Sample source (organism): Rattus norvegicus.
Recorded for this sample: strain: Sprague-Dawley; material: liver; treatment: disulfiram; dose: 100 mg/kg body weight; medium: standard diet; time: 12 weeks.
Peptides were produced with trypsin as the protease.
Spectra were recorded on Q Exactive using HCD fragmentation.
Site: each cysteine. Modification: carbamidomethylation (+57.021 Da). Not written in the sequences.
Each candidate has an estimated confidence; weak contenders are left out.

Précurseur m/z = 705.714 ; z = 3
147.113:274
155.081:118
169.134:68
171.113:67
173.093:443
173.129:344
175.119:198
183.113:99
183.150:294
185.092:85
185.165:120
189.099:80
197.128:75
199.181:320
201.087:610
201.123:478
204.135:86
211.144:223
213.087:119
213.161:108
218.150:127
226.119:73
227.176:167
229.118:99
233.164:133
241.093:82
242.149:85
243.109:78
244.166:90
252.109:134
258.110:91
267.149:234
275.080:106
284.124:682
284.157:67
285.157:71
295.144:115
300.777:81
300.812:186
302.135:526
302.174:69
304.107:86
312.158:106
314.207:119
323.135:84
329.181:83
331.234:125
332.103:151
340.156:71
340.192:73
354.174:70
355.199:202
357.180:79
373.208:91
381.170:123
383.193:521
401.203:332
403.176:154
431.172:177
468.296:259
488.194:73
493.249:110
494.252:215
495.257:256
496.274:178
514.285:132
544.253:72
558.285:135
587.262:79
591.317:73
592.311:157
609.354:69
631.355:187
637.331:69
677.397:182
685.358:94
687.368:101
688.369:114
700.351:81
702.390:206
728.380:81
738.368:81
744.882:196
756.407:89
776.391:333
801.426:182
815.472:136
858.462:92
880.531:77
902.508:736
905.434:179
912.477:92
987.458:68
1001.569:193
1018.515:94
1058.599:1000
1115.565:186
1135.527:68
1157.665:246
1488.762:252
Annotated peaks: 147.11 y1; 218.15 y2; 331.23 y3; 468.30 y4; 631.36 y5; 702.39 y6; 815.47 y7; 902.51 y8; 1001.57 y9; 1058.60 y10; 1157.67 y11; 1488.76 y15; 744.88 y15++; 801.43 y16++; 201.09 b2; 302.14 b3; 401.20 b4; 514.29 b5; 201.12 y2-NH3; 314.21 y3-NH3; 685.36 y6-NH3; 284.12 b3-H2O; 383.19 b4-H2O; 496.27 b5-H2O; 609.35 b6-H2O; 173.09 a2; 373.21 a4; 171.11 int(IG); 185.17 int(VI-CO); 199.18 int(II-CO); 213.16 int(VI); 227.18 int(II); 275.08 int(GGC); 285.16 int(IGGG); 332.10 int(GGGC)
Peptide: AETVIIGGGCVGVSLAYHLAK
Conf.: 0.99
Molecular formula: C94H155N25O28S | Bonds covered: 16 of 20 | Protein match: Dimethylglycine dehydrogenase, mitochondrial (Dmgdh, Q63342) | Protein positions: 43-63 | Organism: Rattus norvegicus